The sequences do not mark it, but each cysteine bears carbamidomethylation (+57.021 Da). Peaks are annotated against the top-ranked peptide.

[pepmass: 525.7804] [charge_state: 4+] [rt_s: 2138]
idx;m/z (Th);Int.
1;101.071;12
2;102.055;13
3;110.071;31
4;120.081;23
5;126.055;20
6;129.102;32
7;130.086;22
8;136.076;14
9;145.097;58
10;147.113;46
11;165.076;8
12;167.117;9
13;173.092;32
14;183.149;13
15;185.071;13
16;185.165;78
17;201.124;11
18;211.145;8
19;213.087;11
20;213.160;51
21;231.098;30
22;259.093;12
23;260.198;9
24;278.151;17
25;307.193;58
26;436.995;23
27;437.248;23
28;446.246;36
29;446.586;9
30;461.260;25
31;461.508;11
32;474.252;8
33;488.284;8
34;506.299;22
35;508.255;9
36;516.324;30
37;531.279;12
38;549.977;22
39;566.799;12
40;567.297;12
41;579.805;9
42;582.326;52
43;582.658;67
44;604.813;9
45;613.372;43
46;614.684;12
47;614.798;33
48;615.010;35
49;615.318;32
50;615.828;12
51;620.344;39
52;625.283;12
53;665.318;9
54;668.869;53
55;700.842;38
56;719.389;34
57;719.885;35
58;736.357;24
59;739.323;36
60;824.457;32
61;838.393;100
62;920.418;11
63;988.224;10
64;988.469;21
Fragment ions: 147.113 -> y1 +K, 516.324 -> y5, 613.372 -> y6 +P, 307.193 -> y6(2+), 620.344 -> y12(2+), 668.869 -> y13(2+) +P, 446.246 -> y13(3+), 719.389 -> y14(2+) +T, 824.457 -> y16(2+) +PL, 549.977 -> y16(3+), 582.326 -> y17(3+) +P, 436.995 -> y17(4+), 614.684 -> y18(3+) +P, 461.260 -> y18(4+), 259.093 -> b2 +EE, 129.102 -> y1-H2O, 130.086 -> y1-NH3, 102.055 -> a1, 231.098 -> a2, 506.299 -> int(PPPLT), 437.248 -> y17(4+)+i, 461.508 -> y18(4+)+i, 582.658 -> y17(3+)+i, 719.885 -> y14(2+)+i
Ranking:
  EEPPPLTPPARCAAPGGVRK, probable
Molecular formula: C91H150N28O27S | Precursor mass error: -1.0 ppm | Intensity explained: 47% | Cleavages seen: 9 of 19 | Neutral mass: 2099.092 Da | Stretches of unproven order: P5-L6, P9-A14, G16-R19

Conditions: The sample material stems from Homo sapiens. Conditions of this sample: method: Q Exactive, LC-MS/MS. The enzyme used for digestion was trypsin. The fragmentation method was HCD.